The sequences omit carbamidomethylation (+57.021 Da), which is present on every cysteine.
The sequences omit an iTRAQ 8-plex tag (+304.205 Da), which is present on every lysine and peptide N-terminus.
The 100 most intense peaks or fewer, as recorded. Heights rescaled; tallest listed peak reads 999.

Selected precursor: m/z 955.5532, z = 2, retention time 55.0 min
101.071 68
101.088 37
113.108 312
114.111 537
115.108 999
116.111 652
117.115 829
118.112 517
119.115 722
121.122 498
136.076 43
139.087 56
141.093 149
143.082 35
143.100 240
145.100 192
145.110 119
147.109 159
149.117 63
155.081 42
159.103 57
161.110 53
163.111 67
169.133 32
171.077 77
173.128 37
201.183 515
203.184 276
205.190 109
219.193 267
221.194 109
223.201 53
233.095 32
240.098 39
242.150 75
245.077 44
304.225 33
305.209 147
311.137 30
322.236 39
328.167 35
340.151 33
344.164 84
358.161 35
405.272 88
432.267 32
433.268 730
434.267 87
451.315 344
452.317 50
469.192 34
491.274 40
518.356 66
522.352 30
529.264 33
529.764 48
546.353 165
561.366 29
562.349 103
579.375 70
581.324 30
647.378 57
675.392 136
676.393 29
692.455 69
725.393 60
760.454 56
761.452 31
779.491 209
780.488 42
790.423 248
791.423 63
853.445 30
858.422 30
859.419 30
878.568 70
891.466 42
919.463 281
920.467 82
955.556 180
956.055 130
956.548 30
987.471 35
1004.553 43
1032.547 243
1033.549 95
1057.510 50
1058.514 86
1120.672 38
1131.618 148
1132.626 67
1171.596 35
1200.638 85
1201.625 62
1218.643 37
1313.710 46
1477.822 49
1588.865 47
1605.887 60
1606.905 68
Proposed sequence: QLEDELVSLQK 99%
PTMs: only the fixed ones
Explained intensity: 71%
Cleavages seen: 10 of 10
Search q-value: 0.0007
Labelled peaks: imm Q 101.071; reporter 113.108; reporter 114.111; reporter 115.108; reporter 116.111; reporter 117.115; reporter 118.112; reporter 119.115; reporter 121.122; int LQ 242.150; int ED 245.077; cleaved tag 305.209; int LED-H2O 340.151; int LED 358.161; a1 405.272; b1 433.268; b1 13C 434.267; y1 451.315; y1 13C 452.317; a2 518.356; b2 546.353; y2-H2O 561.366; y2-NH3 562.349; y2 579.375; b3 675.392; b3 13C 676.393; y3 692.455; y4 779.491; y4 13C 780.488; b4 790.423; b4 13C 791.423; y5 878.568; a5 891.466; b5 919.463; b5 13C 920.467; precursor^2 955.556; precursor^2 13C 956.055; precursor^2 13C2 956.548; a6 1004.553; b6 1032.547; b6 13C 1033.549; y7 1120.672; b7 1131.618; b7 13C 1132.626; b8-H2O 1200.638; b8-NH3 1201.625; b8 1218.643; b9-H2O 1313.710; y10 1477.822

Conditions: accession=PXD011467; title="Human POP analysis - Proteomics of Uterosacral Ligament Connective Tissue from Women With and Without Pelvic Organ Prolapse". The analysed material came from Homo sapiens. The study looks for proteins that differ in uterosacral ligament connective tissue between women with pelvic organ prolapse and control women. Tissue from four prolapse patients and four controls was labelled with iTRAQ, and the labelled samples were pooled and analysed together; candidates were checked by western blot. Sample conditions: material: uterosacral ligament connective tissue. The sample was digested using trypsin. The measurements were made on Q Exactive.